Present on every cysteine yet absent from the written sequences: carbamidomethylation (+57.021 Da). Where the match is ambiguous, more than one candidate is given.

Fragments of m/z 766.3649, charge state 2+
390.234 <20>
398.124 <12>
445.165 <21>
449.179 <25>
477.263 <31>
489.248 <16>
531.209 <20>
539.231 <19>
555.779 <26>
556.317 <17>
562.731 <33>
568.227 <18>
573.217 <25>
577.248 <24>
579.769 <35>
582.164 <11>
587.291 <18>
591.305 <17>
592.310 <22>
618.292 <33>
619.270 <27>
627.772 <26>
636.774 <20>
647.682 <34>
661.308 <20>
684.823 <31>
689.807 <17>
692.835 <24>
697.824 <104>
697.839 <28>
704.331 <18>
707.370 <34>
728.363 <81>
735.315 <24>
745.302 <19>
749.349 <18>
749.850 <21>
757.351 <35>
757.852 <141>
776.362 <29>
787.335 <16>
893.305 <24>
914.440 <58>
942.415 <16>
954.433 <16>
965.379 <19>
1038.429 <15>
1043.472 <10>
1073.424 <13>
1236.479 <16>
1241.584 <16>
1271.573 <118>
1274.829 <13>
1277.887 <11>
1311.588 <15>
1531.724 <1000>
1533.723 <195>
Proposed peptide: FINNEWHNSVSGK, probability 0.99
Modified residues: none | Precursor error: -4.1 ppm | Protein match: Aldehyde dehydrogenase 1A1 (Aldh1a1, P24549) | Residues: 24-36 | Protein's organism: Mus musculus | Precursor neutral mass: 1530.715 Da | Order not fixed by the main ion series: S11-K13
Matched peaks:
390.234,y4
477.263,y5
489.248,b4
591.305,y6
618.292,b5
627.772,y11-NH3^2+
692.835,y12^2+
728.363,y7
757.351,prec-H2O^2+
757.852,prec-NH3^2+
787.335,b6-NH3
914.440,y8
1038.429,b8-NH3
1043.472,y9
1241.584,b10
1271.573,y11
1311.588,b11-NH3
1531.724,prec

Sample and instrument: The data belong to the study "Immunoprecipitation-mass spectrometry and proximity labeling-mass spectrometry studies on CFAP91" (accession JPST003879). The material is from Mus musculus. Sample details: method: nanoLC-MS/MS, timsTOF Pro. The proteins underwent trypsin digestion.